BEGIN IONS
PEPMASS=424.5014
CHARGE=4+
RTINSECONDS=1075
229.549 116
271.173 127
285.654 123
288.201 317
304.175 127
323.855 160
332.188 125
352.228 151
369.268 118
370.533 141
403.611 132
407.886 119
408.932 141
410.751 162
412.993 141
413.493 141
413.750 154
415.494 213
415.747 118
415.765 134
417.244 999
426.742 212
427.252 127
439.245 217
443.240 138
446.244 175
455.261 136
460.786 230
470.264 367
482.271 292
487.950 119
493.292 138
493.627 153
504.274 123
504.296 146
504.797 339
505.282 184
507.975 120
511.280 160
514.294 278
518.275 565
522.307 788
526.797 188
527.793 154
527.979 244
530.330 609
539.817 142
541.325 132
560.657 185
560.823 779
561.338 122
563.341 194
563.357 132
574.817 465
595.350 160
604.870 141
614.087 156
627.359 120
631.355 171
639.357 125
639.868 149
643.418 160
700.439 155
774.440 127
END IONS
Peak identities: y2-NH3+ 271.173; b5++ 285.654; y2+ 288.201; y3+ 417.244; b8-NH3++ 439.245; b10-NH3++ 518.275; b10++ 526.797; y14+++ 527.979; y4+ 530.330; y10++ 563.341; b11-NH3++ 574.817; b12-NH3++ 631.355; b12++ 639.868; y5+ 643.418; y6+ 700.439
Leading candidate: [Acetyl]-ASGRRAPRTGLLELR
Chance of being right: 0.99
Modifications: acetylation on the N-terminus; Elemental formula: C71H127N27O21; Calculated monoisotopic mass: 1693.9700 Da; Mass error: +3.8 ppm; Share of listed intensity explained: 34%; Cleavages seen: 7 of 14; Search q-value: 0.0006; Source protein: Alpha-1-syntrophin (Snta1, Q61234); Protein positions: 2-16; Order taken from the database: S2-R5, A6-T9, L14-R15

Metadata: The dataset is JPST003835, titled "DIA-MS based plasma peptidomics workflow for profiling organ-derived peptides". Source species: Mus musculus. Sample conditions: material: kidney; extract: endogenous peptide extract. No protease was used to prepare these peptides. Instrument used: timsTOF HT.